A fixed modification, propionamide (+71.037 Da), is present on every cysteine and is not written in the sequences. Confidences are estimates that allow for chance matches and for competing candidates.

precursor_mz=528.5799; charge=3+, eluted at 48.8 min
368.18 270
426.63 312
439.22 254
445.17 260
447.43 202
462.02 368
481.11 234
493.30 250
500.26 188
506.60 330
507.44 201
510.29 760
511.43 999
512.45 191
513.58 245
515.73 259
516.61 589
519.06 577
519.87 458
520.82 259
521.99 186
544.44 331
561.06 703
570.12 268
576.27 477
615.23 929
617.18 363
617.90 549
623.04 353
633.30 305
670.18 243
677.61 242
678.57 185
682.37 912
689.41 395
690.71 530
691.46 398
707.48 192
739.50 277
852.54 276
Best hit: AMEIVYDEDTLER (good, 90%)
Mods: none
Molecular formula: C67H106N16O26S
Monoisotopic mass: 1582.7185 Da
Error: -0.4 ppm
Share of listed intensity explained: 12%
Stretches of unproven order: A1-I4, D7-E8, D9-R13
Assigned peaks: 544.44 is b5+, 633.30 is y5+, 570.12 is y9++, 445.17 is b4+, 439.22 is y7++, 707.48 is b6+, 500.26 is y4-H2O+

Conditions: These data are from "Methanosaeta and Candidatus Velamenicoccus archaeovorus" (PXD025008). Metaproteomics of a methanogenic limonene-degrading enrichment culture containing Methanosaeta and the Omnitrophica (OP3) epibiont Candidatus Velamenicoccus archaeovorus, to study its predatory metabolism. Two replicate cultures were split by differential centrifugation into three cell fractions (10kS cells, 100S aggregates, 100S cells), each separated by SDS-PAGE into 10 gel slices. Recorded for this sample: run type: fraction series; organism: Methanosaeta and Candidatus Velamenicoccus archaeovorus (enrichment culture); material: cells; medium: methanogenic medium with limonene as carbon source; extract: 10 000 S pellet (10kS cells); fraction: gel slice 02. For digestion, trypsin was used. Tandem mass spectra were obtained on LTQ Orbitrap Velos by means of CID fragmentation. Fragment m/z values are accurate only to about 0.5.